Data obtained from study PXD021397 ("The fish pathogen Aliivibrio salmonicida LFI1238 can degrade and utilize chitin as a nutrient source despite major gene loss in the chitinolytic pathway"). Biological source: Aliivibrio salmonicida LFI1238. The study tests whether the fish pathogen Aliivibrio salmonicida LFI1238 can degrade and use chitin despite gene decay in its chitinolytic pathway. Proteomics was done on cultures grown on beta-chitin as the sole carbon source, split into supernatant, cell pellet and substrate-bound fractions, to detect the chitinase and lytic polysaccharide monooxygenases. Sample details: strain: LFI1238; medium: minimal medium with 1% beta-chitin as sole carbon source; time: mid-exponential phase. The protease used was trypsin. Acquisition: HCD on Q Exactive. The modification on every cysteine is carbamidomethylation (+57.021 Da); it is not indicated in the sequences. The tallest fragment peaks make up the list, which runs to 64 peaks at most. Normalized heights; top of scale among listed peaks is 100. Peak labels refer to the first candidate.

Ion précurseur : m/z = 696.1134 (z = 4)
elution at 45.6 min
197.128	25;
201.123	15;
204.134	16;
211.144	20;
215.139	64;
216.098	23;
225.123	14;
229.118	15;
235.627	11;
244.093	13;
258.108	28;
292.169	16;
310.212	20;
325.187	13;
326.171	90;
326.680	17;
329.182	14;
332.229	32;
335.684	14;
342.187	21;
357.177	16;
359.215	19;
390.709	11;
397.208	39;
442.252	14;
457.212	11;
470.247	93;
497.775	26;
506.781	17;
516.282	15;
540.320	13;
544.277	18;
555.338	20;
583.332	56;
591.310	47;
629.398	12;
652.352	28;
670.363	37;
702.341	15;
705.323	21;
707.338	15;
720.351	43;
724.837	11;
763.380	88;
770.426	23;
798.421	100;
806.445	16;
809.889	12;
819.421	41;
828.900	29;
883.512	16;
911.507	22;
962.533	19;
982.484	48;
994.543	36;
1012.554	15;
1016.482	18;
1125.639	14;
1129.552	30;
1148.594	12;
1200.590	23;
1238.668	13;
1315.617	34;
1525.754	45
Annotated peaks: 204.13 y2 +GK, 332.23 y3 +K, 591.31 y6 +GSD, 720.35 y7 +E, 819.42 y8 +V, 982.48 y9 +Y, 1129.55 y10 +F, 1200.59 y11 +A, 1315.62 y12 +D, 1525.75 y14 +PL, 763.38 y14^2, 828.90 y15^2 +M, 342.19 b3 +RAN, 470.25 b4 +Q, 235.63 b4^2, 583.33 b5 +L, 292.17 b5^2, 670.36 b6 +S, 335.68 b6^2, 798.42 b7 +Q, 911.51 b8 +L, 1012.55 b9 +T, 506.78 b9^2, 1125.64 b10 +L, 516.28 y5-18, 702.34 y7-18, 652.35 b6-18, 326.68 b6-18^2, 390.71 b7-18^2, 994.54 b9-18, 497.78 b9-18^2, 1238.67 b11-18, 442.25 a4, 555.34 a5, 770.43 a7, 883.51 a8, 197.13 LT-18 internal, 201.12 LS internal, 211.14 PL internal, 215.14 LT internal, 216.10 SQ internal, 229.12 LD internal, 326.17 PLD internal, 329.18 QLS internal, 397.21 PLDA internal, 457.21 MPLD internal, 544.28 PLDAF internal, 707.34 PLDAFY internal
Sequence: RANQLSQLTLMPLDAFYVEGSDKGK, 0.99
Monoisotopic mass: 2780.4167 Da; Matched intensity: 85%; Bonds covered: 18 of 24; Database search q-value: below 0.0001; From protein: Cytochrome c (VSAL_II0462, B6ER86); Precursor neutral mass: 2780.424 Da; Residues whose order the peaks leave open: R1-N3, P12-L13, G20-D22, G24-K25